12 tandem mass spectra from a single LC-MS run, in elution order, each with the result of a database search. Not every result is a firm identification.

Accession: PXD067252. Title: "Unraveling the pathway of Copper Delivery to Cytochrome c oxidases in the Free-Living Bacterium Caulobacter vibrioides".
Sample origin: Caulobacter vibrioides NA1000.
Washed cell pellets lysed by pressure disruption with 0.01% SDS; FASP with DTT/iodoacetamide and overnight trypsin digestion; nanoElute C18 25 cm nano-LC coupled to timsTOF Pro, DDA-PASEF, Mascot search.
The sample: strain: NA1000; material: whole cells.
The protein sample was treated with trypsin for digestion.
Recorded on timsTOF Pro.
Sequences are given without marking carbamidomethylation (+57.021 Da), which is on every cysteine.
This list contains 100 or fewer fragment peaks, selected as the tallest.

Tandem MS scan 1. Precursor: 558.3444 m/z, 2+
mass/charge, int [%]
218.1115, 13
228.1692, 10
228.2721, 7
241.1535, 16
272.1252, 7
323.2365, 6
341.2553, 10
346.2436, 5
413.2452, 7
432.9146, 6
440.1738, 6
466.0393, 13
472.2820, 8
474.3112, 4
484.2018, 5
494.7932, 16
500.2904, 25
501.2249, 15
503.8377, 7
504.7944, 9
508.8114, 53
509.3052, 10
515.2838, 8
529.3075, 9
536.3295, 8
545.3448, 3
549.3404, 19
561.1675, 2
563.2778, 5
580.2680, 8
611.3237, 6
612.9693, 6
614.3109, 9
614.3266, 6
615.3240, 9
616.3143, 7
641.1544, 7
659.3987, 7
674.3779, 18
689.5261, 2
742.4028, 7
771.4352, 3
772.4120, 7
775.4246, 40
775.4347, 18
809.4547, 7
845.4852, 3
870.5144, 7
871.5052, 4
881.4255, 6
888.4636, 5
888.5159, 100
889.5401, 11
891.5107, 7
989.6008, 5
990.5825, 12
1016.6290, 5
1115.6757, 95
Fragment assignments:
346.24	y3 +AKK
474.31	y4 +Q
545.34	y5 +A
674.38	y6 +E
775.43	y7 +T
888.52	y8 +L
1016.63	y9 +K
508.81	y9²⁺
228.17	b2 +VK
341.26	b3 +L
870.51	y8-H2O
871.51	y8-NH3
500.29	y9-NH3²⁺
549.34	precursor-H2O²⁺
1115.68	precursor
Assignment: VKLTEAQAKK (99%)
Precursor mass error: +2.9 ppm
Measured neutral mass: 1114.674 Da
Order not shown by the fragments: A8-K10

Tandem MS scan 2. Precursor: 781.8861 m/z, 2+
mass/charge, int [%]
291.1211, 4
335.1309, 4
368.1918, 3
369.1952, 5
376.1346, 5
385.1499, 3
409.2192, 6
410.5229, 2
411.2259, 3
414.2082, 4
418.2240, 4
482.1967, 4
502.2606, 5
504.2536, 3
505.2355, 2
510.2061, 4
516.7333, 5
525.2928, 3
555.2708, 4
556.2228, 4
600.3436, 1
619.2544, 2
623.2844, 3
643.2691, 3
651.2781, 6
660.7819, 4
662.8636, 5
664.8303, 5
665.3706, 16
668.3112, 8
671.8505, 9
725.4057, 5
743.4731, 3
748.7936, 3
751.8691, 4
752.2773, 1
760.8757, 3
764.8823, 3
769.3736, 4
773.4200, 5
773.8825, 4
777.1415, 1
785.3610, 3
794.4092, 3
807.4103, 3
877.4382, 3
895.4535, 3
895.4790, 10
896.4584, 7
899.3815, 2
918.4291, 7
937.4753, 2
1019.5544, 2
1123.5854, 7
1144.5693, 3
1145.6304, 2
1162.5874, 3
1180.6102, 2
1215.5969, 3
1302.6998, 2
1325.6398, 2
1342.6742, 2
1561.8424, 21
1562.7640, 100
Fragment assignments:
409.22	y3 +FSR
665.37	y5 +KQ
794.41	y6 +E
895.45	y7 +T
1342.67	y11
671.85	y11²⁺
668.31	b6
877.44	y7-H2O
1162.59	y10-NH3
1325.64	y11-NH3
651.28	b6-NH3
505.24	b9-NH3²⁺
1562.76	precursor
Assignment: GYYGNLTEKQFSR (90%)
Precursor mass error: +3.3 ppm
Measured neutral mass: 1561.758 Da
Order not shown by the fragments: G1-Y2, Y3-L6, K9-Q10, F11-R13

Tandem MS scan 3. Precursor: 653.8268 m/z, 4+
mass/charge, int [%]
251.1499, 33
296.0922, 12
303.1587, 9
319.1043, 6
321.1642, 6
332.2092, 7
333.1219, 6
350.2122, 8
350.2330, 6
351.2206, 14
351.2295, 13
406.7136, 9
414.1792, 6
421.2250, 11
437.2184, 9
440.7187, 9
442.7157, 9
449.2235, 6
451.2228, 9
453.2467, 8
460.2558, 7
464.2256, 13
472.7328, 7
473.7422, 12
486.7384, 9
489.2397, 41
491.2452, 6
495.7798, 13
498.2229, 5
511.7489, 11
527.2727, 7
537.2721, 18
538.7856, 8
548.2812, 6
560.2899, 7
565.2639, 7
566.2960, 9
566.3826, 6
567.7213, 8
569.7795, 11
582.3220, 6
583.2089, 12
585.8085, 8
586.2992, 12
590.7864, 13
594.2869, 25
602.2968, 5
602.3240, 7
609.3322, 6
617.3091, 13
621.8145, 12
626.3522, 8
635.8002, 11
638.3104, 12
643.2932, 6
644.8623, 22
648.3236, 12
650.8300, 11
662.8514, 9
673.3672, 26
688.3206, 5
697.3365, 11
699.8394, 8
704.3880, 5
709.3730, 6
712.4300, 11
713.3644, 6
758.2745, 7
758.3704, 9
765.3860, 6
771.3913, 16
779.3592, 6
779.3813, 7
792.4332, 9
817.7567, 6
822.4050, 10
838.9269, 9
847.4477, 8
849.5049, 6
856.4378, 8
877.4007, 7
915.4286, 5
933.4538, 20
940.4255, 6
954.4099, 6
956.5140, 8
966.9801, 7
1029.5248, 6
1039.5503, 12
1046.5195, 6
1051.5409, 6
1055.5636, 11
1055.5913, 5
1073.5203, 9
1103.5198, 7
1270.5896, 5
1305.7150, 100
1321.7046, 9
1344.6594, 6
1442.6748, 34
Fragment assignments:
489.24	y5
602.32	y6 +I
673.37	y7 +A
1270.59	y13
635.80	y13²⁺
1442.67	y15 +TA
771.39	y16²⁺ +V
856.44	y18²⁺ +AV
451.22	b8²⁺
486.74	b9²⁺ +A
585.81	b11²⁺ +VV
511.75	y11-NH3²⁺
527.27	b10-H2O²⁺
662.85	b13-H2O²⁺
Assignment: YGFKGPNHAVVTACATGAHAIGDAAR (90%)
Precursor mass error: +2.6 ppm
Measured neutral mass: 2611.278 Da
Order not shown by the fragments: Y1-H8, T12-A13, C14-H19, G22-R26

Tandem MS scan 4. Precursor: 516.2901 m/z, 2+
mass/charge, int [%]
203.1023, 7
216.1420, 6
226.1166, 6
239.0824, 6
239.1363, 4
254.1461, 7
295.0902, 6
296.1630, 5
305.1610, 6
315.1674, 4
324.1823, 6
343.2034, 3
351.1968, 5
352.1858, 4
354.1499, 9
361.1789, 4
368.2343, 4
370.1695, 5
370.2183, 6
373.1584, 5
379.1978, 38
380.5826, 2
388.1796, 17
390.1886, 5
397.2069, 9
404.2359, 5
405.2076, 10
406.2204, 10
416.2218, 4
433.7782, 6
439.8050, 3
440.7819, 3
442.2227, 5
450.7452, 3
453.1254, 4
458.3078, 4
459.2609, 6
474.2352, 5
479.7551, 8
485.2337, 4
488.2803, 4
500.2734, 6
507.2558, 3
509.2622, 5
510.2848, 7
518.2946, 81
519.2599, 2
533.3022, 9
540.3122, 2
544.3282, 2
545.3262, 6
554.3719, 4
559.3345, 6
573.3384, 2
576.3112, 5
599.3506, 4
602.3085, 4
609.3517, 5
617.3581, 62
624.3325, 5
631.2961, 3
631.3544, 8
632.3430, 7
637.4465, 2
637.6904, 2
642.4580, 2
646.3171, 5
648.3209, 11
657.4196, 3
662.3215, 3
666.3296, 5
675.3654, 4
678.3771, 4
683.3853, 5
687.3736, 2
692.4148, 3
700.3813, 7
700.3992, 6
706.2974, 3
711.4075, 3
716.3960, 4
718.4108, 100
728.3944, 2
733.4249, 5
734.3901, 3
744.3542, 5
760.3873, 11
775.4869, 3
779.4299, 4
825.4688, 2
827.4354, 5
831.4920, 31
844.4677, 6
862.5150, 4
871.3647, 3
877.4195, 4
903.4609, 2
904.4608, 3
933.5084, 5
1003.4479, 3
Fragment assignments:
405.21	y3 +TER
518.29	y4 +L
617.36	y5 +V
718.41	y6 +T
831.49	y7 +L
388.18	y3-NH3
500.27	y4-H2O
599.35	y5-H2O
700.40	y6-H2O
351.20	y6-NH3²⁺
296.16	b3-H2O
397.21	b4-H2O
609.35	b6-H2O
Assignment: EALTVLTER (99%)
Precursor mass error: -0.2 ppm
Measured neutral mass: 1030.566 Da
Order not shown by the fragments: E1-A2, T7-R9

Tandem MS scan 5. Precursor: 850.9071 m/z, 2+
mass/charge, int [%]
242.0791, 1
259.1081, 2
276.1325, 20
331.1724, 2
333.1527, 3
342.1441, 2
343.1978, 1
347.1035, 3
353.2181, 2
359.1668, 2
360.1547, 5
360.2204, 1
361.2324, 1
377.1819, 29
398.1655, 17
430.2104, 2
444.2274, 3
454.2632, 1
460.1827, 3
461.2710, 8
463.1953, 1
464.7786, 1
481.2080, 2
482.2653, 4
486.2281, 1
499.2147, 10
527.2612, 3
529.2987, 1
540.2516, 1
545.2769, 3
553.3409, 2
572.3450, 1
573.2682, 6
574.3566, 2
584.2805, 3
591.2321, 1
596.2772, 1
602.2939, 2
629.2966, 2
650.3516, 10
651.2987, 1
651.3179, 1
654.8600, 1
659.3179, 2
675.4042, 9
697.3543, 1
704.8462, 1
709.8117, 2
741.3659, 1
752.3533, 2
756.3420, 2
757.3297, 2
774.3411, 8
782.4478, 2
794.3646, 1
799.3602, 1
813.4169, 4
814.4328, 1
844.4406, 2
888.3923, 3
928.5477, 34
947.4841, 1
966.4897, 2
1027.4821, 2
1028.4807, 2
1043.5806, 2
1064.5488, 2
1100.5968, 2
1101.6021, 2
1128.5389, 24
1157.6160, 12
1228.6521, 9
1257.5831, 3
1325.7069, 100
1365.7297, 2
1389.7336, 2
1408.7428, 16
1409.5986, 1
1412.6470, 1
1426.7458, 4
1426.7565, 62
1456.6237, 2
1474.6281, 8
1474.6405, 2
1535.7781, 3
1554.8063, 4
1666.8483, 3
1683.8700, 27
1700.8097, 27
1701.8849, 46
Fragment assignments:
650.35	y6
813.42	y7 +Y
1128.54	y10 +PAM[Oxidation]
1257.58	y11 +E
629.30	y11²⁺
1474.63	y13 +GC
794.36	y14²⁺ +I
444.23	b4
573.27	b5 +E
741.37	b7 +PA
888.39	b8 +M[Oxidation]
1064.55	y10-CH4SO
1456.62	y13-H2O
545.28	a5
1700.81	precursor
Assignment: IIGCEPAM[Oxidation]YPSFTAK (90%)
Precursor mass error: +2.8 ppm
Measured neutral mass: 1699.800 Da
Order not shown by the fragments: G3-C4, P6-A7, P10-K15
Probable second peptide in the scan: FQTPAGGDPGVTLTNVK (2+), giving b2 276.13, b3 377.18, y4 461.27, y5 574.36, b6 602.29, b7 659.32, y6 675.40, b8 774.34, y9 928.55, b11 1027.48, y10 1043.58, y11 1100.60, y12 1157.62, y13 1228.65, y14 1325.71, y15 1426.76, y16 1554.81

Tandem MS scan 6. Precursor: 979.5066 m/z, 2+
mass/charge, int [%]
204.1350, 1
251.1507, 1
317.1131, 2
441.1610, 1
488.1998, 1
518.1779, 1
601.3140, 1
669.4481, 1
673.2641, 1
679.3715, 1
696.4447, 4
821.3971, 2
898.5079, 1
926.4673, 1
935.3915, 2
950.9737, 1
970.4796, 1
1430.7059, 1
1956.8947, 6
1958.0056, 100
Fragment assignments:
204.14	y2 +GK
696.44	b6
898.51	b8 +SD
821.40	b15²⁺
1958.01	precursor
Assignment: RVIEVVSDDAELEGEIGK (60%)
Measured neutral mass: 1956.999 Da

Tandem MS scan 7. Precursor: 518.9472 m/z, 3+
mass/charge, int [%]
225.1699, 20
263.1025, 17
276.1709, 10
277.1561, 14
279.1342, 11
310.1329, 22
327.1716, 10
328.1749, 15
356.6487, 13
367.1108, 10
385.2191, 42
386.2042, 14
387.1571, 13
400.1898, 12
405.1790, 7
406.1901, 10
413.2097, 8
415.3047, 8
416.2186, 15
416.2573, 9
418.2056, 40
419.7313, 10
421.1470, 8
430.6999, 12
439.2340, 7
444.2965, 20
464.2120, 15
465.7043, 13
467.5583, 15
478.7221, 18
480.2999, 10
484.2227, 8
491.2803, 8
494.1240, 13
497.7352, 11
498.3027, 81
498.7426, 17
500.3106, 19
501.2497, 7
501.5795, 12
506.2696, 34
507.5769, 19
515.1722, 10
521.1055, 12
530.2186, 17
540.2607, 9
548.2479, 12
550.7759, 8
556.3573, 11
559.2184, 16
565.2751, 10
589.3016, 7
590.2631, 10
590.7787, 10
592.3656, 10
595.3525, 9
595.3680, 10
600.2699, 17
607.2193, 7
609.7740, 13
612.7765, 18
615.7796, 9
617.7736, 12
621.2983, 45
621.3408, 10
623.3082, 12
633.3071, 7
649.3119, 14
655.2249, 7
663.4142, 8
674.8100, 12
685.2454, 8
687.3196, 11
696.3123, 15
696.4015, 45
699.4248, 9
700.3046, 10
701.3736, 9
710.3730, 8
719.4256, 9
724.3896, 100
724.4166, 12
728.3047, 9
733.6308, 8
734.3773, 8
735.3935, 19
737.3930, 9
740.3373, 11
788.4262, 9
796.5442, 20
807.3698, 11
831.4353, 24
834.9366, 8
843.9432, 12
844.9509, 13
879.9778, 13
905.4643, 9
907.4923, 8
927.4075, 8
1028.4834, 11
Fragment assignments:
506.27	y4
621.30	y5 +D
734.38	y6 +L
831.44	y7 +P
416.22	y7²⁺
385.22	b3 +RLD
498.30	b4 +L
595.35	b5 +P
724.39	b6 +E
418.21	y3-NH3
480.30	b4-H2O
696.40	a6
Assignment: RLDLPEPLDAPYR (99%)
Precursor mass error: -0.3 ppm
Measured neutral mass: 1553.820 Da
Order not shown by the fragments: R1-D3, A10-R13

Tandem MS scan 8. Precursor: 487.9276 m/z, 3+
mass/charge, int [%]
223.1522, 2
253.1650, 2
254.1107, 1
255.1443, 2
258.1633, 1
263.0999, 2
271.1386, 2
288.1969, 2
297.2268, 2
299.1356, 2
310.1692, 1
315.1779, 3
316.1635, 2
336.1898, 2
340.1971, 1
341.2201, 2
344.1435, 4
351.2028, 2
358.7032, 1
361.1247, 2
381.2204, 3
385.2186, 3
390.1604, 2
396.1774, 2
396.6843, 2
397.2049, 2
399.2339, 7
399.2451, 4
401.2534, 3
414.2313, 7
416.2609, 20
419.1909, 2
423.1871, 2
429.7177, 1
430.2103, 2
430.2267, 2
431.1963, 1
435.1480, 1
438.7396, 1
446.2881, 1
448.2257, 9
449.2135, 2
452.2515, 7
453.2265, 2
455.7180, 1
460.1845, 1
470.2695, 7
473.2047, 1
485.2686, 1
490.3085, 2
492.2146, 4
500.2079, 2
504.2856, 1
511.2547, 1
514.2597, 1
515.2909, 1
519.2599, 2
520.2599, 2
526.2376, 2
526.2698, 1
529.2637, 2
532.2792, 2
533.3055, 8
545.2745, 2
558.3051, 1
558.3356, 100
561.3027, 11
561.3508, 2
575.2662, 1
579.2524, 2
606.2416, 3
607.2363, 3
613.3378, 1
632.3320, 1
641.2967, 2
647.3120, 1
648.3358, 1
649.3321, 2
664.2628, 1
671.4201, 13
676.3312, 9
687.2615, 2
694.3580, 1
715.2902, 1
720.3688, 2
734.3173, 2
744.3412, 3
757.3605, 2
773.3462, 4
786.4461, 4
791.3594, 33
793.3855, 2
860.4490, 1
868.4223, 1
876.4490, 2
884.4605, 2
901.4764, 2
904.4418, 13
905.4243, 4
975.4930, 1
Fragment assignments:
416.26	y3 +QLR
558.34	y5 +AA
671.42	y6 +L
786.45	y7 +D
901.48	y8 +D
448.23	b4
561.30	b5 +L
676.33	b6 +D
791.36	b7 +D
396.18	b7²⁺
904.44	b8 +L
399.23	y3-NH3
470.27	y4-NH3
385.22	y7-NH3²⁺
694.36	y12-NH3²⁺
315.18	b3-H2O
316.16	b3-NH3
430.21	b4-H2O
431.20	b4-NH3
773.35	b7-H2O
533.31	a5
648.34	a6
876.45	a8
271.14	int(AAQ)
344.14	int(DLD)
504.29	int(KFDL)
Assignment: GKFDLDDLAAQLR (99%)
Precursor mass error: -0.9 ppm
Measured neutral mass: 1460.761 Da
Order not shown by the fragments: G1-D4, Q11-R13

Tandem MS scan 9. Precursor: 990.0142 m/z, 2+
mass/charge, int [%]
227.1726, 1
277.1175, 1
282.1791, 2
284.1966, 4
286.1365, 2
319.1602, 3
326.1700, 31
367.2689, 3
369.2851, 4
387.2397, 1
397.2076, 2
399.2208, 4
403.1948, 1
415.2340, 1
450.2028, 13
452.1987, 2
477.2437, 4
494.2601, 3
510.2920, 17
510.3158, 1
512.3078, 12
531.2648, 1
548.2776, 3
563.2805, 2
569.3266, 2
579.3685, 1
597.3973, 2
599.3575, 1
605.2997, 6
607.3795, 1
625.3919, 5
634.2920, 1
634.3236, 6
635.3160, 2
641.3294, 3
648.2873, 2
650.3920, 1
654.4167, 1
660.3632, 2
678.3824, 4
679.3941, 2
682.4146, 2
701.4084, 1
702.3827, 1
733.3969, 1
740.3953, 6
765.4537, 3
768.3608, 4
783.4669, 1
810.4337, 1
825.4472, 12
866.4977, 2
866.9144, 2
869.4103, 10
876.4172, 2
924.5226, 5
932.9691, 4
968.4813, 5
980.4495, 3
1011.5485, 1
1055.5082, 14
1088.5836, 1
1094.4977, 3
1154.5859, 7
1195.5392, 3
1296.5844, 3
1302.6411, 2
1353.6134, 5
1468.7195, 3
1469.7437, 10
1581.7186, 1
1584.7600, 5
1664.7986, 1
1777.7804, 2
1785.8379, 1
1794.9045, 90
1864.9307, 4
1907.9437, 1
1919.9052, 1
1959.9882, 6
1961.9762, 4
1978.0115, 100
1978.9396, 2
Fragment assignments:
477.24	y5
548.28	y6 +A
605.30	y7 +G
768.36	y8 +Y
869.41	y9 +T
968.48	y10 +V
1055.51	y11 +S
1154.59	y12 +V
1469.74	y15 +PAF
1584.76	y16 +D
1794.90	y18 +PL
282.18	b3 +LAP
510.29	b5 +LD
678.38	b7 +PA
825.45	b8 +F
924.52	b9 +V
1011.55	b10 +S
403.19	y4-NH3
660.36	b7-H2O
326.17	int(PLD)
397.21	int(APLD)
415.23	int(PAFV)
494.26	int(PLDPA)
641.33	int(PLDPAF)
Assignment: LAPLDPAFVSVTYGAGGSTR (99%)
Precursor mass error: -1.1 ppm
Measured neutral mass: 1978.014 Da
Order not shown by the fragments: L1-A2, P6-A7, G16-R20
Probable second peptide in the scan: IIGIDLGTTNSCVAIMDGK (2+), giving b3 284.20, y3 319.16, y4 450.20, b5 512.31, b6 625.39, y6 634.32, b7 682.41, y9 980.45, y10 1094.50, y11 1195.54, y12 1296.58, y13 1353.61, y15 1581.72

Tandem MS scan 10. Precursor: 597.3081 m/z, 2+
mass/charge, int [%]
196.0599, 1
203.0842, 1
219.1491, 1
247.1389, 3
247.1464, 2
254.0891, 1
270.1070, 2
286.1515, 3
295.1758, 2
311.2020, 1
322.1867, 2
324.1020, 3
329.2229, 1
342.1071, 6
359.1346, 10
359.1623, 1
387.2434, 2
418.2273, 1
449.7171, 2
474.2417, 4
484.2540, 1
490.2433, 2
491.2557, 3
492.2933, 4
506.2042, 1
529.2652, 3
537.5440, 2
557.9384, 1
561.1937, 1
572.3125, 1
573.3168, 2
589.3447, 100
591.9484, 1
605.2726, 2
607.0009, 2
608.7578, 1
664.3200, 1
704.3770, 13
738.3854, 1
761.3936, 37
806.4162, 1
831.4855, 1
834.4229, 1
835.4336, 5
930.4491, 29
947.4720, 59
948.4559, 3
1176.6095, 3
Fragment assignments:
322.19	y2 +FR
492.29	y4 +GI
589.34	y5 +P
295.18	y5²⁺
704.38	y6 +D
761.39	y7 +G
947.47	y8 +W
474.24	y8²⁺
247.15	b2 +FV
490.24	b4 +WG
605.27	b5 +D
572.31	y5-NH3
930.45	y8-NH3
219.15	a2
270.11	int(GDP)
359.13	int(WGD)
Assignment: FVWGDPGIFR (99%)
Precursor mass error: -1.1 ppm
Measured neutral mass: 1192.602 Da
Order not shown by the fragments: F1-V2, G7-I8, F9-R10

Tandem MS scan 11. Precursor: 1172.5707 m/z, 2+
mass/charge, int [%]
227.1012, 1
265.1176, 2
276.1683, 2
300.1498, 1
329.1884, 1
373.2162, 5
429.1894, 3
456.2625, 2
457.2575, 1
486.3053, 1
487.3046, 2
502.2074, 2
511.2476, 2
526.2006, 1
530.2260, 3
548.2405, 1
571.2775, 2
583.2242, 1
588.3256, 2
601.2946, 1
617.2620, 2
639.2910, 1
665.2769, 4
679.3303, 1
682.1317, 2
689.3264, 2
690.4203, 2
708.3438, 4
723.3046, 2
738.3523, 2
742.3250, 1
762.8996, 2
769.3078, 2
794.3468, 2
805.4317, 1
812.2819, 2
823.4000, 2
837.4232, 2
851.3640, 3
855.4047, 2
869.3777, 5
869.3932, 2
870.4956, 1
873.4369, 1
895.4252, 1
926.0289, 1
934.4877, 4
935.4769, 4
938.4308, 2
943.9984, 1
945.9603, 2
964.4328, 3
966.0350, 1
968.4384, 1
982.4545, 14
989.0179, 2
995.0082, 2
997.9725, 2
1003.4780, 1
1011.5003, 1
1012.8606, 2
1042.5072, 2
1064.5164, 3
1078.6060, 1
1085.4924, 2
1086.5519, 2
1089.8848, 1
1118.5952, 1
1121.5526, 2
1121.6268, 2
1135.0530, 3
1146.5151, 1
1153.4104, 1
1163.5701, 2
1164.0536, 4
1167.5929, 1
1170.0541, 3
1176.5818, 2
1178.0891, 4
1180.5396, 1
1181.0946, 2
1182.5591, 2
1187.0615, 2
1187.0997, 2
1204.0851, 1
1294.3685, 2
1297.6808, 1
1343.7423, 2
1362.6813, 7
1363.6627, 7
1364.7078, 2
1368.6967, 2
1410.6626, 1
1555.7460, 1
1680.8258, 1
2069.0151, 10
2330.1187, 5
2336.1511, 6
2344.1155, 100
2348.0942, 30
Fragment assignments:
276.17	y2 +TR
373.22	y3 +P
486.31	y4 +L
837.42	y7 +M[Oxidation]GF
934.49	y8 +P
1362.68	y12
2069.02	y18
502.21	b5
665.28	b6 +Y
869.38	b8 +GF
982.45	b9 +L
1180.54	b11 +PT
1410.66	b13 +TE
851.36	b8-H2O
964.43	b9-H2O
1163.57	precursor-H2O²⁺
1164.05	precursor-NH3²⁺
2344.12	precursor
Assignment: SSTPEYGFLPTTEPM[Oxidation]GFLPTR (99%)
Precursor mass error: +7.5 ppm
Measured neutral mass: 2343.127 Da
Order not shown by the fragments: S1-T3, P4-E5, G7-F8, P10-T11, T12-E13, M15-F17, T20-R21

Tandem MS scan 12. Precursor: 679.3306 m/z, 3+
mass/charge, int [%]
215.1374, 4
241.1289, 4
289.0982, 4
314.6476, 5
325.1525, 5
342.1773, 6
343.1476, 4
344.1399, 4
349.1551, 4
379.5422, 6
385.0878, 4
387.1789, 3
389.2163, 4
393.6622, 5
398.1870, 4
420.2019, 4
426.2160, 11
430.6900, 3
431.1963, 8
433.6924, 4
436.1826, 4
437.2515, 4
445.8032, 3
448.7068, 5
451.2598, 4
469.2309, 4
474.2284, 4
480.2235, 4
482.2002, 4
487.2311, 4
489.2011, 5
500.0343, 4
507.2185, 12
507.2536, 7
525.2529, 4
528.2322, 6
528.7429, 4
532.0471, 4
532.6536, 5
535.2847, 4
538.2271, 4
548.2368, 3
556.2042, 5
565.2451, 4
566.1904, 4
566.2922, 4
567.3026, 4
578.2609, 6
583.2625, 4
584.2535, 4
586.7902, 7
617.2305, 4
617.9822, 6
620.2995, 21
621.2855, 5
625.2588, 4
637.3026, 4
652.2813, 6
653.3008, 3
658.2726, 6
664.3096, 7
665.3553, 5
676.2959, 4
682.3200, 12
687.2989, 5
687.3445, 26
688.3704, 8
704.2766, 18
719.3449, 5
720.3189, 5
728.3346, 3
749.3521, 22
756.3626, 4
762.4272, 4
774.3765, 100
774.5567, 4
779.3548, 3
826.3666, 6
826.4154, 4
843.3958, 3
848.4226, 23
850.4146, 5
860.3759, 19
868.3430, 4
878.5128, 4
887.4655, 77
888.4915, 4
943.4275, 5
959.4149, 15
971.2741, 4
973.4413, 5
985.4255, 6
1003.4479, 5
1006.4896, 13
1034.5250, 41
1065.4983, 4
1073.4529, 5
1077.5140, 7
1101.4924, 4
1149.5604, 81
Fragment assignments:
507.22	y4
620.30	y5 +L
749.35	y6 +E
848.42	y7 +V
1006.49	y9 +SA
1077.51	y10 +A
860.38	b8
637.30	y12-NH3²⁺
398.19	b4-H2O
658.27	b6-NH3
728.33	b7-H2O
Assignment: GVMQCVANVASAVELEACK (90%)
Precursor mass error: +8.0 ppm
Measured neutral mass: 2034.970 Da
Order not shown by the fragments: G1-N8, S11-A12, E16-K19